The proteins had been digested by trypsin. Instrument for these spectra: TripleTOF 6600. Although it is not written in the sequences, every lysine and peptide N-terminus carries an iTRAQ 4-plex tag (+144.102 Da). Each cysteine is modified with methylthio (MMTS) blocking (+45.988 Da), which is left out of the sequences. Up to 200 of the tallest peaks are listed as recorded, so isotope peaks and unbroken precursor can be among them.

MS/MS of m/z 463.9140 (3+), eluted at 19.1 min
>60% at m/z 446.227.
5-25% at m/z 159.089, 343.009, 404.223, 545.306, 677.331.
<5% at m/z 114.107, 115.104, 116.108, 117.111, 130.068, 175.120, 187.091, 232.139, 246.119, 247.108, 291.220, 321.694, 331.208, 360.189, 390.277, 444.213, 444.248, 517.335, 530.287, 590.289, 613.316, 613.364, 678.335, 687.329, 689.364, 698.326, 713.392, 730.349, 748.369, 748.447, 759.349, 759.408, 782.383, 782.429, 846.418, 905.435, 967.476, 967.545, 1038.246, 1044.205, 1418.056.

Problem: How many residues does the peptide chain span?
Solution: A total of 12 residues.

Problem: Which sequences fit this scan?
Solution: SVDVPASWTAGR
Reliability: 0.99

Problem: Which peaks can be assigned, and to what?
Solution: 114.11 [reporter ion], 115.10 [reporter ion], 116.11 [reporter ion], 117.11 [reporter ion], 159.09 [imm. W], 175.12 [y_1], 232.14 [b_1], 331.21 [b_2], 404.22 [y_4], 545.31 [b_4], 677.33 [y_6], 678.34 [y_6 13C], 713.39 [b_6], 748.37 [y_7]